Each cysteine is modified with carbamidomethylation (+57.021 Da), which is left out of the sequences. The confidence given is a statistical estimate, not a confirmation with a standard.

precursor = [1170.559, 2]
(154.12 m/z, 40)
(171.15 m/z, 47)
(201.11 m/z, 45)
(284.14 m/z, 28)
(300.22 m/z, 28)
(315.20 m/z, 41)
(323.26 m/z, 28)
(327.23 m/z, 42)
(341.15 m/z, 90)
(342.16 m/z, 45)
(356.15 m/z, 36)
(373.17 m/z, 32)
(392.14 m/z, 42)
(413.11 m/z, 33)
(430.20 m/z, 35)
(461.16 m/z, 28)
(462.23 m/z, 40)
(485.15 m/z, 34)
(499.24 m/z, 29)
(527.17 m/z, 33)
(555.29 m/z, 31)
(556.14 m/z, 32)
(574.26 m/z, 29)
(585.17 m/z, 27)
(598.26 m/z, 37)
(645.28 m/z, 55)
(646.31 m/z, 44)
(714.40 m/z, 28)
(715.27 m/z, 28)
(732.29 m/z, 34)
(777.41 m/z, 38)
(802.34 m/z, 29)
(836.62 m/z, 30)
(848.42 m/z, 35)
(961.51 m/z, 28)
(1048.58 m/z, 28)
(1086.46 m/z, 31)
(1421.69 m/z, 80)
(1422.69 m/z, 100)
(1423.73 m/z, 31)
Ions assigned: 315.20 [y3 +PAK]; 462.23 [y4 +F]; 777.41 [y7 +SVE]; 848.42 [y8 +A]; 961.51 [y9 +L]; 1048.58 [y10 +S]; 598.26 [y11 2+ +F]; 1421.69 [y13 +PE]; 201.11 [y2-NH3]; 574.26 [y5-NH3]; 373.17 [b4-H2O]; 732.29 [b7-NH3]; 802.34 [b8-H2O]
Best match: GDMSQTEAVPEFSLASVEFPAK
Reliability: highly likely
PTMs: none | Formula: C103H158N24O36S | Monoisotopic mass: 2339.0991 Da | Backbone bonds with an ion: 8 of 21 | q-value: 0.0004 | Protein's organism: Trichodesmium erythraeum | Residues the ladder does not order: G1-V9, P10-E11, S16-E18, P20-K22

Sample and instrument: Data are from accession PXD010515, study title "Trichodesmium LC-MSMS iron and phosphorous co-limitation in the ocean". Taxon: Trichodesmium erythraeum IMS101. The sample: strain: IMS101. Peptides were generated by digestion with trypsin. MS/MS acquired on Orbitrap Fusion. Fragment m/z values are accurate only to about 0.5.